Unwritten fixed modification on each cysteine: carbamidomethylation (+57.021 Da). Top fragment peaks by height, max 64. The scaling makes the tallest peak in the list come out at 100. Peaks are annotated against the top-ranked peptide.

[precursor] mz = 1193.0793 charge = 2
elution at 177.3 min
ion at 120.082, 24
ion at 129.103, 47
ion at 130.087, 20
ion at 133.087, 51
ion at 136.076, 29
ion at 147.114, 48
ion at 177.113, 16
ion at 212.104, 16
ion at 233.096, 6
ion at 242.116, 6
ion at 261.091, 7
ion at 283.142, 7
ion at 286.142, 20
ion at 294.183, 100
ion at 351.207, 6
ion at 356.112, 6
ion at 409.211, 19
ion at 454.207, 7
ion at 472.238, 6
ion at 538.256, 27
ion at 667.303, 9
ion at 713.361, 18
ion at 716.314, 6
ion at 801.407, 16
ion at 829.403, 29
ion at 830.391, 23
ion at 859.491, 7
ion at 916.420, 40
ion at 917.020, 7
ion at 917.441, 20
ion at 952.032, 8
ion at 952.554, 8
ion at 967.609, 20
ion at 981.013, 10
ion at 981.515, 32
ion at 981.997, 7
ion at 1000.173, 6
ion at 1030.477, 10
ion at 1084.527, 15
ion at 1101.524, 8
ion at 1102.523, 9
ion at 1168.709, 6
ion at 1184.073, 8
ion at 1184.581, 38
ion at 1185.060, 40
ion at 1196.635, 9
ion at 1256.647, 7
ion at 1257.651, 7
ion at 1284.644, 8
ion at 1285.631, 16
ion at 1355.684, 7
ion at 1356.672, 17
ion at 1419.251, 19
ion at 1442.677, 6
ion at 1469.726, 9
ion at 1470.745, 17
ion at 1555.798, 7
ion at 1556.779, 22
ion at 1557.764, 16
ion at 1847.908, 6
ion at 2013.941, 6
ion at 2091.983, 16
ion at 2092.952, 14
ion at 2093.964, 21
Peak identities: 120.08 is F immonium, 129.10 is y1-H2O, 130.09 is y1-NH3, 136.08 is Y immonium, 147.11 is y1, 233.10 is EM-CO internal, 261.09 is EM internal, 294.18 is y2, 409.21 is y3, 454.21 is b4-NH3, 538.26 is y4, 667.30 is y5, 716.31 is b6, 801.41 is a7, 829.40 is b7, 1030.48 is y8, 1084.53 is b10, 1101.52 is y9, 1102.52 is y9 13C, 1184.07 is prec-H2O++, 1256.65 is a12, 1257.65 is a12 13C, 1284.64 is b12, 1355.68 is b13, 1469.73 is y13, 1555.80 is b15, 1847.91 is b17, 2091.98 is b19
Sequence: RANEMNISPASLASLYEEDFK
Confidence: 99%
Alternatives: none
Theoretical neutral mass: 2384.1318 Da | Share of listed intensity explained: 47% | Backbone bonds with an ion: 12 of 20

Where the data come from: Origin (species): Homo sapiens. The sample: method: Q Exactive, LC-MS/MS. Digestion: trypsin. MS/MS fragmentation: HCD.